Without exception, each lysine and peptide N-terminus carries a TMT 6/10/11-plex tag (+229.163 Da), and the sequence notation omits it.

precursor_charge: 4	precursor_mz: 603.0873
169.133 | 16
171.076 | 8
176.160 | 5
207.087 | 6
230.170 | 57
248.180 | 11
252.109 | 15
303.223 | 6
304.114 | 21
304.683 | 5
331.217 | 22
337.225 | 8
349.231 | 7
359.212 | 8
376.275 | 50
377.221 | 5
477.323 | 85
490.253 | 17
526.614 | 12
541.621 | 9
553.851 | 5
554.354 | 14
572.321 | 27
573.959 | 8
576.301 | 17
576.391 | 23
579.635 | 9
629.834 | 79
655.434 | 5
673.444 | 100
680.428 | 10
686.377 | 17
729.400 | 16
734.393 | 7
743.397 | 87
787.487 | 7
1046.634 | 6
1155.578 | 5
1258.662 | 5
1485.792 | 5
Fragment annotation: 376.275 [y1], 477.323 [y2], 576.391 [y3], 673.444 [y4], 337.225 [y4(2+)], 787.487 [y5], 490.253 [y11(3+)], 331.217 [b1], 349.231 [b4(2+)], 572.321 [b8(2+)], 1258.662 [b9], 629.834 [b9(2+)], 686.377 [b10(2+)], 1485.792 [b11], 743.397 [b11(2+)], 541.621 [b12(3+)], 579.635 [b13(3+)], 655.434 [y4-H2O], 680.428 [b4-NH3], 734.393 [b11-H2O(2+)], 303.223 [a1], 252.109 [internal NH], 230.170 [cleaved tag]
Best candidate: TPLRPFSDN[Deamidated]INHNPVTK, probability 0.98
Formula: C102[13C]8H175N27[15N]2O31
Precursor error: -0.7 ppm
Explained intensity: 79%
Bonds covered: 12 of 16
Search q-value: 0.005
Protein match: Hemocyanin type 1 (A0A7R6RYX0)
Residues: 2753-2769
Observed mass: 2408.320 Da
Order not fixed by the main ion series: P2-R4, P5-F6, S7-D8

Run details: The sample originates from Haliotis discus hannai. The study asks why abalone movement behaviour differs between day and night. Cerebral ganglia of Haliotis discus hannai were collected at midnight (group D) and noon (group L) and compared by TMT quantitative proteomics; the labelled peptide mix was fractionated into 10 fractions, each run once. Sample conditions: run type: fraction series; material: cerebral ganglion; time of day: 00:00 (group D) and 12:00 (group L) mixed in TMT set. Cleaved with trypsin. Run on LTQ FT, fragmented with HCD.